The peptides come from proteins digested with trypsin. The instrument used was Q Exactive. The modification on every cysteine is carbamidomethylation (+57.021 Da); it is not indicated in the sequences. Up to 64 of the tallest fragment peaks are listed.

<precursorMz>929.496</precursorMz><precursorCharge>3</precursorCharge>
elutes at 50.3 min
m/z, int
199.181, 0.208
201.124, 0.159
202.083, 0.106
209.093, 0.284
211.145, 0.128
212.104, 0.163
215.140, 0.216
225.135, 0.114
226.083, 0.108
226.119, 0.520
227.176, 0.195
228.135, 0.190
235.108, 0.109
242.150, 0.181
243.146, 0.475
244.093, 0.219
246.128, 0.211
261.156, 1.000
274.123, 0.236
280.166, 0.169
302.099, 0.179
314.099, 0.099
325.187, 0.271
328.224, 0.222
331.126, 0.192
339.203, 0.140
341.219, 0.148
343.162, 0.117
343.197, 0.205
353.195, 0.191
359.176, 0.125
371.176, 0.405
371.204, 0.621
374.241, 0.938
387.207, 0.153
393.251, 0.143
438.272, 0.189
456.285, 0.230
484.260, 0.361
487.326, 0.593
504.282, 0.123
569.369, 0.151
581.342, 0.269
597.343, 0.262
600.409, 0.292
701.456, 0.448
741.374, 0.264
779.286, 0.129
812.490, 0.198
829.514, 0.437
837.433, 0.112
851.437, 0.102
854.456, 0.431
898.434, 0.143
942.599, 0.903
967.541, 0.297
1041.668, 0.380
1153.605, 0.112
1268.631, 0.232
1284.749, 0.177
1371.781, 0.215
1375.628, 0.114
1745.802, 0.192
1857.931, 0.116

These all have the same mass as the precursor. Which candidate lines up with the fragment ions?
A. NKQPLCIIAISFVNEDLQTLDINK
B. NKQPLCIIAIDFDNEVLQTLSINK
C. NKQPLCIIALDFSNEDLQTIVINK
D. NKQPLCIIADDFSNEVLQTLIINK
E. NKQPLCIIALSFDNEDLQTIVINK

Best fit: D
The matched b and y ions number 8 for A, 8 for B, 8 for C, 18 for D and 8 for E.

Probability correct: 99%
Interpreted peaks: 261.156 [y2]; 374.241 [y3]; 942.599 [y8]; 371.204 [b3]; 487.326 [y4]; 226.119 [b2-NH3]; 243.146 [b2]; 701.456 [y6]; 829.514 [y7]; 854.456 [b7]; 371.176 [int. PLC]; 1041.668 [y9]; 484.260 [int. PLCI]; 967.541 [b8]; 600.409 [y5]; 325.187 [int. LQT-H2O]; 581.342 [b5]; 741.374 [b6]; 597.343 [int. PLCII]; 274.123 [int. LC]; 1268.631 [b11]; 456.285 [int. LQTL]; 328.224 [int. TLI]; 244.093 [int. NE]; 215.140 [int. TL]; 1371.781 [y12]; 246.128 [int. LC-CO]; 199.181 [int. II-CO]; 343.197 [int. LQT]; 812.490 [y7-NH3]; 227.176 [int. II]; 331.126 [int. SNE]; 353.195 [b3-H2O]; 228.135 [int. IN]; 242.150 [int. LQ]; 302.099 [int. ADD]; 1284.749 [y11]; 387.207 [int. LCI]; 341.219 [int. VLQ]; 339.203 [int. QPL]; 211.145 [int. PL]; 343.162 [int. NEV]; 225.135 [b2-H2O]; 1153.605 [b10]; 837.433 [b7-NH3]; 235.108 [int. FS]; 226.083 [int. NE-H2O]; 202.083 [int. SN]